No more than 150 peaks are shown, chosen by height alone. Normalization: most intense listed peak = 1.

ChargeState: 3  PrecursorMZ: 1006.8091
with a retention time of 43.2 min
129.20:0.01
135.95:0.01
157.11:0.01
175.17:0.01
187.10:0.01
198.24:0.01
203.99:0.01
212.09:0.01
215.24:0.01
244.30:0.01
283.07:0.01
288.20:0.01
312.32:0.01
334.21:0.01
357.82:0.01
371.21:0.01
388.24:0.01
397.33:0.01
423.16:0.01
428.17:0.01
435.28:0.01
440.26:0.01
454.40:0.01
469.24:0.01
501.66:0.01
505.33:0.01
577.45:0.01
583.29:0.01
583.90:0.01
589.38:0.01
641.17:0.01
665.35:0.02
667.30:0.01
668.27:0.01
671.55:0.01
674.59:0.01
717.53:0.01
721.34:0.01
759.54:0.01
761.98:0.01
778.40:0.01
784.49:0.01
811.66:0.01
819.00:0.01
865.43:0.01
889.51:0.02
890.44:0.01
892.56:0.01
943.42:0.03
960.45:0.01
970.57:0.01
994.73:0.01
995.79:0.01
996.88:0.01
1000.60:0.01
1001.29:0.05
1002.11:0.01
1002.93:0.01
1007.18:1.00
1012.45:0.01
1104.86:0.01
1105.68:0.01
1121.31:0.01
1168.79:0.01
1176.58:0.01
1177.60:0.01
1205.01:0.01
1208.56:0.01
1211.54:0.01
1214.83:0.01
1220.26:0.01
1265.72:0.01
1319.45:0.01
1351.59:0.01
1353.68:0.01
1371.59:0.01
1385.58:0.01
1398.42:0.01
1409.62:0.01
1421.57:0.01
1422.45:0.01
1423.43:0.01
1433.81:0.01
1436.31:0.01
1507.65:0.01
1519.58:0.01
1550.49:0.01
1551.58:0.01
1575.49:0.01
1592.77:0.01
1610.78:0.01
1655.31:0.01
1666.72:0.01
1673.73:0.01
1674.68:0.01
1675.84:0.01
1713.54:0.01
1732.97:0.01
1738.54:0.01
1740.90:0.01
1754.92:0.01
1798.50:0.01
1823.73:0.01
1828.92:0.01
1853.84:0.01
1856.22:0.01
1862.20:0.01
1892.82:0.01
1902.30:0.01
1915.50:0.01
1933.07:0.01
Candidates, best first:
1. RQSSMTVVSQYDNLEDYHSLPQHQR - 99%
PTMs: none; Precursor error: +0.2 ppm; Share of listed intensity explained: 10%; Backbone bonds with an ion: 12 of 24; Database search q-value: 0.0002; Protein: Rho GTPase-activating protein 32 (Arhgap32, Q811P8); Location: 2015-2039; Residues the ladder does not order: R1-S3, S4-V8, S9-D12, E15-D16, P21-Q22, H23-Q24
Peak annotations: 665.35 (y5); 889.51 (b8); 1168.79 (b20-H2O²⁺); 583.29 (y9²⁺); 865.43 (y7); 890.44 (b8 isotope); 1121.31 (b19²⁺); 187.10 (b3²⁺); 501.66 (y8²⁺); 819.00 (y13²⁺); 175.17 (y1); 129.20 (a1); 778.40 (y6); 761.98 (y12²⁺); 440.26 (y3); 1853.84 (b16); 1409.62 (y11); 157.11 (y1-H2O); 135.95 (immonium Y); 423.16 (y3-NH3); 1592.77 (b14-NH3)

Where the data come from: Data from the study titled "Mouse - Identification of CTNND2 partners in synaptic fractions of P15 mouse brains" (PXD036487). The sample was taken from Mus musculus. The sample: strain: Swiss; material: brain synaptic membrane fraction; time: postnatal day 15. Protease for the digest: trypsin. Measured on Orbitrap Fusion (HCD). Fragment m/z values are accurate only to about 0.5.